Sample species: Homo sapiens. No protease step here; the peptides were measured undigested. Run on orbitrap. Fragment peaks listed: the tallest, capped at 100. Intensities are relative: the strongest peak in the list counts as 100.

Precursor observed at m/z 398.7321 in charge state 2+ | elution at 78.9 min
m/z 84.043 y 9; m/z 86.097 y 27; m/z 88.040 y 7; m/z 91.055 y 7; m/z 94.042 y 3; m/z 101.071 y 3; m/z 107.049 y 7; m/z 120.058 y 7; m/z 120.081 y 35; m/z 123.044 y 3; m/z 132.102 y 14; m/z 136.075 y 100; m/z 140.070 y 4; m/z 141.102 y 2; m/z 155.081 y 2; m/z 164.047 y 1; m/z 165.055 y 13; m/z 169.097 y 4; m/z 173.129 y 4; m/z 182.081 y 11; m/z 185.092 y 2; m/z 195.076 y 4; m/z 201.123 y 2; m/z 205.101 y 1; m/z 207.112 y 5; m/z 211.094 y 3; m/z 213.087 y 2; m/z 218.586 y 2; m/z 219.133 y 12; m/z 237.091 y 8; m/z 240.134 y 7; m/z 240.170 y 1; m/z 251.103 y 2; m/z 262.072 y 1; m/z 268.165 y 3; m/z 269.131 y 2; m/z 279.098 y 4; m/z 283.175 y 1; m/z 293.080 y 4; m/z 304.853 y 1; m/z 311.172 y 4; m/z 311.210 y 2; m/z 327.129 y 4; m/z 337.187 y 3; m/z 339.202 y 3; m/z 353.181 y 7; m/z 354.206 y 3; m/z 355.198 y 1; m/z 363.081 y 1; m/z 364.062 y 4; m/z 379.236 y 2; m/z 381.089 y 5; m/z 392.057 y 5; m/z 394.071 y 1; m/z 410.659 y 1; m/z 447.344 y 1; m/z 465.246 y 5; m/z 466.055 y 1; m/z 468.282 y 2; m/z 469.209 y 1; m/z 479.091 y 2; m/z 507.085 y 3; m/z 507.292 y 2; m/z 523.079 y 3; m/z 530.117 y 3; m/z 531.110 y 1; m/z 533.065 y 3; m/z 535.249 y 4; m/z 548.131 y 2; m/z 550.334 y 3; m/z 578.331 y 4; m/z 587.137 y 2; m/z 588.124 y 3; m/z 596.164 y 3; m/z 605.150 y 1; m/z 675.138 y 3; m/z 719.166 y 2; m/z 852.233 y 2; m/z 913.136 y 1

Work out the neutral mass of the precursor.
795.450 Da, obtained as 2 × (m/z − 1.00728).

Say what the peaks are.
[(86.097, "immonium L/I"), (132.102, "y1"), (141.102, "a2"), (169.097, "b2"), (201.123, "y2-H2O"), (219.133, "y2"), (240.134, "b3"), (283.175, "a4"), (311.172, "b4"), (465.246, "b6"), (468.282, "y5-H2O"), (550.334, "a7"), (578.331, "b7")]

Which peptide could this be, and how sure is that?
#1 APAAPGLSL (0.99)